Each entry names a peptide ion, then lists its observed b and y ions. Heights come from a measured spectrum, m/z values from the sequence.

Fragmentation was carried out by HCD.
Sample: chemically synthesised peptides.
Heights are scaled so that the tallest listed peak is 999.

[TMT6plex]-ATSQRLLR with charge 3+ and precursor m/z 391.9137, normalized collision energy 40
  [175.119]=999 (y1+)
  [288.203]=170 (y2+)
  [301.207]=270 (b1+)
  [386.743]=30 (y6++)
  [387.227]=140 (b5++)
  [401.287]=170 (y3+)
  [402.255]=170 (b2+)
  [437.267]=70 (y7++)
  [489.287]=80 (b3+)
  [617.346]=50 (b4+)

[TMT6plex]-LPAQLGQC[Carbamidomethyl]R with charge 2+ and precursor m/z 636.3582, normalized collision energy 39
  [175.119]=200 (y1+)
  [335.150]=50 (y2+)
  [343.254]=889 (b1+)
  [440.307]=30 (b2+)
  [511.344]=110 (b3+)
  [520.230]=100 (y4+)
  [633.314]=90 (y5+)
  [639.403]=220 (b4+)
  [752.487]=90 (b5+)
  [761.372]=70 (y6+)
  [809.508]=50 (b6+)
  [832.409]=110 (y7+)
  [929.462]=999 (y8+)
  [937.567]=30 (b7+)

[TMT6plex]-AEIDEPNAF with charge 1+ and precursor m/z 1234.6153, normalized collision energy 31
  [301.207]=90 (b1+)
  [430.250]=350 (b2+)
  [448.219]=70 (y4+)
  [543.334]=160 (b3+)
  [658.361]=999 (b4+)
  [787.404]=759 (b5+)
  [884.456]=50 (b6+)
  [998.499]=170 (b7+)
  [1069.536]=140 (b8+)

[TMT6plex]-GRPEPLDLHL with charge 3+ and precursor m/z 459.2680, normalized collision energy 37
  [132.102]=10 (y1+)
  [222.150]=10 (b2++)
  [269.161]=70 (y2+)
  [335.198]=70 (b4++)
  [382.245]=10 (y3+)
  [383.724]=20 (b5++)
  [440.266]=40 (b6++)
  [497.272]=40 (y4+)
  [497.780]=999 (b7++)
  [554.322]=90 (b8++)
  [994.552]=30 (b7+)

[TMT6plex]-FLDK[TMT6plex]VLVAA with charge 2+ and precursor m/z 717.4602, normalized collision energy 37
  [161.092]=20 (y2+)
  [377.239]=130 (b1+)
  [481.807]=200 (b4++)
  [490.323]=60 (b2+)
  [531.342]=549 (b5++)
  [587.884]=999 (b6++)
  [605.350]=260 (b3+)
  [637.418]=569 (b7++)
  [672.936]=200 (b8++)
  [829.571]=70 (y6+)
  [944.598]=20 (y7+)
  [962.608]=10 (b4+)
  [1057.682]=30 (y8+)
  [1061.676]=10 (b5+)
  [1174.760]=10 (b6+)

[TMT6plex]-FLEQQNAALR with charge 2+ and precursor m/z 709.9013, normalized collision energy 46
  [175.119]=999 (y1+)
  [288.203]=100 (y2+)
  [359.240]=110 (y3+)
  [377.239]=879 (b1+)
  [430.277]=150 (y4+)
  [465.244]=10 (y8++)
  [490.323]=779 (b2+)
  [544.320]=80 (y5+)
  [619.365]=929 (b3+)
  [672.379]=70 (y6+)
  [747.424]=420 (b4+)
  [800.437]=150 (y7+)
  [875.482]=180 (b5+)
  [929.480]=70 (y8+)
  [989.525]=120 (b6+)
  [1042.564]=90 (y9+)
  [1060.562]=30 (b7+)

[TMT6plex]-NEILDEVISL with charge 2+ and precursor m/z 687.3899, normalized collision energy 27
  [132.102]=30 (y1+)
  [219.134]=420 (y2+)
  [332.218]=110 (y3+)
  [586.340]=130 (b3+)
  [699.424]=230 (b4+)
  [814.451]=180 (b5+)
  [943.493]=799 (b6+)
  [1042.562]=999 (b7+)
  [1155.646]=280 (b8+)

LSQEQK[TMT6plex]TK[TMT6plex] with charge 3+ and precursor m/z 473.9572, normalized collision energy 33
  [201.123]=90 (b2+)
  [376.276]=200 (y1+)
  [417.794]=500 (y3++)
  [458.225]=30 (b4+)
  [477.323]=370 (y2+)
  [481.824]=669 (y4++)
  [546.345]=999 (y5++)
  [610.374]=549 (y6++)
  [653.890]=659 (y7++)

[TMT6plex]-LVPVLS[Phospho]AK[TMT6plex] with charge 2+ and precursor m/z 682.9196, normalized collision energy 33
  [343.254]=749 (b1+)
  [376.276]=200 (y1+)
  [442.323]=999 (b2+)
  [447.313]=160 (y2+)
  [462.262]=20 (y6++)
  [638.444]=70 (b4+)
  [751.528]=20 (b5+)
  [923.516]=60 (y6+)

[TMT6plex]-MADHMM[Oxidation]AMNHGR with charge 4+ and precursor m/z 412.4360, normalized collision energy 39
  [175.119]=180 (y1+)
  [185.103]=150 (y3++)
  [232.140]=490 (y2+)
  [242.125]=40 (y4++)
  [278.123]=20 (y7+++)
  [307.645]=10 (y5++)
  [342.670]=579 (b4++)
  [361.211]=180 (b1+)
  [369.199]=200 (y3+)
  [408.191]=200 (b5++)
  [416.681]=20 (y7++)
  [432.248]=160 (b2+)
  [481.708]=90 (b6++)
  [483.242]=170 (y4+)
  [517.227]=20 (b7++)
  [547.275]=999 (b3+)
  [614.283]=30 (y5+)
  [684.334]=210 (b4+)
  [685.320]=100 (y6+)
  [815.374]=20 (b5+)

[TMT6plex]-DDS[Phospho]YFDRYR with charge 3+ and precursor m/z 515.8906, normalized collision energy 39
  [175.119]=639 (y1+)
  [247.645]=999 (y3++)
  [305.159]=120 (y4++)
  [338.182]=350 (y2+)
  [345.197]=280 (b1+)
  [378.693]=130 (y5++)
  [460.224]=619 (b2+)
  [494.283]=120 (y3+)
  [609.310]=40 (y4+)